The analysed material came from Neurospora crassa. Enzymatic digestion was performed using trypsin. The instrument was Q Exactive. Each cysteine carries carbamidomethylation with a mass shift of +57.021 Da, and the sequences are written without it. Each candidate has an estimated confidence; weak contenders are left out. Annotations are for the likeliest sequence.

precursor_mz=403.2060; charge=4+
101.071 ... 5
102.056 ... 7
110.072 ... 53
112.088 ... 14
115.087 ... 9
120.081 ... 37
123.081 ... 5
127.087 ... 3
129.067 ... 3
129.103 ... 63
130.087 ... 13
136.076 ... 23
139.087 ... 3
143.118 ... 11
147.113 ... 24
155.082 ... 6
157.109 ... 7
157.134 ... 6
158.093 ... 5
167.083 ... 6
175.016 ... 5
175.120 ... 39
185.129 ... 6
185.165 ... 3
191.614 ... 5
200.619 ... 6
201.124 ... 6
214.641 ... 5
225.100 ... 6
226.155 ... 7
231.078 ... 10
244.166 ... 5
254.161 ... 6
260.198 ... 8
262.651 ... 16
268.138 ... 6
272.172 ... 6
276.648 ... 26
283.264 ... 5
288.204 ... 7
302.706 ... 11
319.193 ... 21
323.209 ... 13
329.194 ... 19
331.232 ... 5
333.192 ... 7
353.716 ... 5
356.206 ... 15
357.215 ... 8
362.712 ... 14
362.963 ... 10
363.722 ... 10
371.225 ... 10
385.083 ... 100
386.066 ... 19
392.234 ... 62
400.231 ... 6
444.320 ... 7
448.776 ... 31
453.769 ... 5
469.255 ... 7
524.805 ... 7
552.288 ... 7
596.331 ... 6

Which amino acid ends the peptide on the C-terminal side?
Residue: arginine (R).

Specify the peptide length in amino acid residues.
Residue count: 13.

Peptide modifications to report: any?
Yes, namely phosphorylation on S4 and oxidation on M5.

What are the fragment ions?
* 175.120 = y1 +R
* 329.194 = y3 +PG
* 363.722 = y6^2+ +LQR
* 392.234 = y7^2+ +G
* 448.776 = y8^2+ +L
* 400.231 = b3 +RKD
* 200.619 = b3^2+
* 157.109 = y1-H2O
* 158.093 = y1-NH3
* 596.331 = y5-NH3
* 191.614 = b3-H2O^2+
* 469.255 = b4-H3PO4
* 101.071 = immonium Q
* 112.088 = immonium R-NH3

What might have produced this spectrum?
RKDS(+79.97)M(+15.99)LGLQRPGR - 0.99

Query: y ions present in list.
y1, y3, y6, y7 and y8.

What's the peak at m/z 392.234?
m/z 392.234, ion y7^2+, the last 7 residues (GLQRPGR), charge 2+.